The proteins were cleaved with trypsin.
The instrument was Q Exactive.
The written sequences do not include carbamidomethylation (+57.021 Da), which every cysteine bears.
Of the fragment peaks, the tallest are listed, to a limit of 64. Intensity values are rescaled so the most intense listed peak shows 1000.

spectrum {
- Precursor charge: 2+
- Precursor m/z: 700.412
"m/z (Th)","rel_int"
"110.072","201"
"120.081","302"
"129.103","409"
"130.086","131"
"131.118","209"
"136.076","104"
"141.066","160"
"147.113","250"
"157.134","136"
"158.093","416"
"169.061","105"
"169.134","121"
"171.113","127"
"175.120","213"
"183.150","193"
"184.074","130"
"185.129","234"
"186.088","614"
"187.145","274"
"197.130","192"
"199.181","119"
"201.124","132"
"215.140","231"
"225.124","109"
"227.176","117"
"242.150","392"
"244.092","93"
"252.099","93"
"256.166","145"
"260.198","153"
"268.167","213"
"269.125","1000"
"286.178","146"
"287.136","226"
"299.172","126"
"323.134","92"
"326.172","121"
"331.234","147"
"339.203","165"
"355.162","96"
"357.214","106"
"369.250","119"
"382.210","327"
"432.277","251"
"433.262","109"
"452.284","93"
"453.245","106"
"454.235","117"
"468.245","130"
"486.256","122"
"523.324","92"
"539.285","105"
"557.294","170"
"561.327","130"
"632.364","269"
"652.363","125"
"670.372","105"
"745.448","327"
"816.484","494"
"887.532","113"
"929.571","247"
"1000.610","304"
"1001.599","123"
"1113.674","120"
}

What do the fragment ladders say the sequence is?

Taking the precursor at m/z 700.412 with its charge of 2+, we get a neutral mass of 1398.809 Da.

Take water plus a proton (19.018) as the start and read the y series from the C-terminus:
y1 147.113: +128.095 = K
y2 260.198: +113.085 = L/I
y3 331.234: +71.036 = A
y5 561.327: +230.093 = tentatively E + T, or M + V, order unknown
y6 632.364: +71.037 = A
y7 745.448: +113.084 = L/I
y8 816.484: +71.036 = A
y9 929.571: +113.087 = L/I
y10 1000.610: +71.039 = A
End of the y ladder to MH+: 399.21 = a gap (residues unknown)

Reading the b ions from the N-terminus, with a proton (1.007) as the start:
b2 186.088: +185.081 = tentatively A + N, or G + Q, order unknown
b3 287.136: +101.048 = T

Given the precursor mass, the b ion at 287.136 and the y ion at 1000.610 break bonds that are 113.08 apart: L/I

Combined: <185.081>TLALALA<230.093>ALK. These steps give only the mass of each gap. L is written for L/I.

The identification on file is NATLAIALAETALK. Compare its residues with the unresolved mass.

185.081 = NA (calculated 185.080)
230.093 = ET (calculated 230.090)
The peptide's calculated mass is 1398.808 Da.

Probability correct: 0.99
Peak labels: 129.103: y1-H2O+, 130.086: y1-NH3+, 147.113: y1+, 157.134: int LA-CO, 158.093: a2+, 169.061: b2-NH3+, 185.129: int LA, 186.088: b2+, 187.145: int TL-CO, 197.130: int TL-H2O, 215.140: int TL, 256.166: int AIA, 260.198: y2+, 268.167: int ATL-H2O, 269.125: b3-H2O+, 286.178: int ATL, 287.136: b3+, 331.234: y3+, 357.214: int ATLA, 369.250: int LAIA, 382.210: b4-H2O+, 453.245: b5-H2O+, 454.235: b5-NH3+, 561.327: y5+, 632.364: y6+, 745.448: y7+, 816.484: y8+, 929.571: y9+, 1000.610: y10+